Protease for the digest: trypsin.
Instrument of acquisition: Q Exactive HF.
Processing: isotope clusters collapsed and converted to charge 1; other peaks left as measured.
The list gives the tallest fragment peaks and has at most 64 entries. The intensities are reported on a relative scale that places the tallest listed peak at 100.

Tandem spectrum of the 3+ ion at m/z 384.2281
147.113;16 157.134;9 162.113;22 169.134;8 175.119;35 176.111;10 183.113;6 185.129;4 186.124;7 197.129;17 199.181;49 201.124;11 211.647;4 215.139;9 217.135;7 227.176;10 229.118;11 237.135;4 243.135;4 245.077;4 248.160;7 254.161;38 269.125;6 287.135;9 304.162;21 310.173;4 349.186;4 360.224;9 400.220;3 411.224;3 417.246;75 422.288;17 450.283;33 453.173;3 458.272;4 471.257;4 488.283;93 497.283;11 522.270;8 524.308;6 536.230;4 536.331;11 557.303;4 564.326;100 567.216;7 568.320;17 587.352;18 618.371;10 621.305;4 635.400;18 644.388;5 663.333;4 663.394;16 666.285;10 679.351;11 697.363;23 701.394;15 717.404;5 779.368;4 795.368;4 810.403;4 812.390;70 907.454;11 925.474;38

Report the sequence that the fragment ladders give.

The precursor at m/z 384.2281, charge 3+, has a neutral mass of 1149.662 Da.

y ladder from the C-terminus, baseline water + proton = 19.018:
y1 175.119: +156.101 = R
y2 304.162: +129.043 = E
y3 417.246: +113.084 = L/I
y4 488.283: +71.037 = A
y5 587.352: +99.069 = V
y6 701.394: +114.042 = N
Subtract the last y ion from the whole peptide (MH+): 449.28 = a gap, left open

b-ion ladder, read starting at the N-terminus, from a single proton (1.007):
b2 254.161: +253.154 = a gap (could be P + R, in either order)
b4 450.283: +196.122 = a gap (could be P + V, in either order)
b5 564.326: +114.043 = N
b6 663.394: +99.068 = V

Result: [253.154 Da][196.122 Da]NVALER, incomplete where a mass is shown. L = Leu or Ile.

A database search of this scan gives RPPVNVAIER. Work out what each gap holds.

253.154 Da is RP, whose residues add up to 253.154.
196.122 Da is PV, whose residues add up to 196.121.
Peptide mass: 1149.662 Da (calculated).

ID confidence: 0.99
Explained peaks: 175.119 y1; 304.162 y2; 417.246 y3; 488.283 y4; 587.352 y5; 701.394 y6; 254.161 b2; 176.111 b3^2; 450.283 b4; 564.326 b5; 663.394 b6; 287.135 y2-17; 400.220 y3-17; 471.257 y4-17; 237.135 b2-17; 717.404 b7-17; 422.288 a4; 536.331 a5; 635.400 a6; 157.134 int AI-28; 169.134 int PV-28; 185.129 int AI; 197.129 int PV; 215.139 int IE-28; 243.135 int IE